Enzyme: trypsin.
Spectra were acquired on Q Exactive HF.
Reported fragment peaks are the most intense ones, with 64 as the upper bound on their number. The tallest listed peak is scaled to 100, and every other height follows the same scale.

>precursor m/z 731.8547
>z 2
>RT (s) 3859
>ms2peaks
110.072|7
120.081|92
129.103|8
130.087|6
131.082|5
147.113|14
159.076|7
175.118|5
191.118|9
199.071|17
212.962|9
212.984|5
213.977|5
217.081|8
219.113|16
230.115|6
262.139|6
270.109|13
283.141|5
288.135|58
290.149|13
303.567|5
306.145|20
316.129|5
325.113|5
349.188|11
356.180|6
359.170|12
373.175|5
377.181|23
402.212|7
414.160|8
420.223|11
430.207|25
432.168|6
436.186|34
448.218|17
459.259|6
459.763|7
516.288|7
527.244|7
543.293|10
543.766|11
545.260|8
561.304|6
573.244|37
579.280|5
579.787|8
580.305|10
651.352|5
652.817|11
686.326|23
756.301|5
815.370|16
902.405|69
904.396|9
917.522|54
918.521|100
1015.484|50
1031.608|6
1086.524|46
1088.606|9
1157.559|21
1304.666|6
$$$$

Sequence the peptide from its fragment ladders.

Precursor neutral mass is 1461.695 Da (m/z 731.8547, charge state 2+).

y series, C-terminal residue first, counted from water plus a proton (19.018):
y1 147.113: +128.095 = K
y2 262.139: +115.026 = D
y3 436.186: +174.047 = C(+71.04)
y4 573.244: +137.058 = H
y5 686.326: +113.082 = L/I
y6 815.370: +129.044 = E
y7 902.405: +87.035 = S
y8 1015.484: +113.079 = L/I
y9 1086.524: +71.040 = A
y10 1157.559: +71.035 = A
Subtract the last y ion from the whole peptide (MH+): 305.14 = a gap, left open

From the N-terminus, the b series, with one proton (1.007) as its origin:
b2 159.076: +158.069 = tentatively A + S, or G + T, order unknown
b3 306.145: +147.069 = F
b4 377.181: +71.036 = A
b5 448.218: +71.037 = A
b6 561.304: +113.086 = L/I

What the steps support is <gap 158.069>FAALSELHC[Propionamide]DK; they leave the rest open. L = Leu or Ile.

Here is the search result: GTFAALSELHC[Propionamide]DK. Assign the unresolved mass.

GT accounts for the 158.069 gap (calc. 158.069).
The peptide's calculated mass is 1461.692 Da.

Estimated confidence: secure
Labelled peaks: {"y1": 147.11, "y2": 262.14, "y3": 436.19, "y4": 573.24, "y5": 686.33, "y6": 815.37, "y7": 902.41, "y8": 1015.48, "y9": 1086.52, "y9(2+)": 543.77, "y10": 1157.56, "y10(2+)": 579.28, "y11(2+)": 652.82, "b2": 159.08, "b3": 306.15, "b4": 377.18, "b5": 448.22, "b6": 561.30, "y1-H2O": 129.10, "y1-NH3": 130.09, "b3-H2O": 288.14, "b4-H2O": 359.17, "b5-H2O": 430.21, "b6-H2O": 543.29, "a2": 131.08, "a4": 349.19, "a5": 420.22, "int(FA-CO)": 191.12, "int(SE-H2O)": 199.07, "int(SE)": 217.08, "int(FA)": 219.11, "int(FAA)": 290.15, "immonium H": 110.07, "immonium F": 120.08}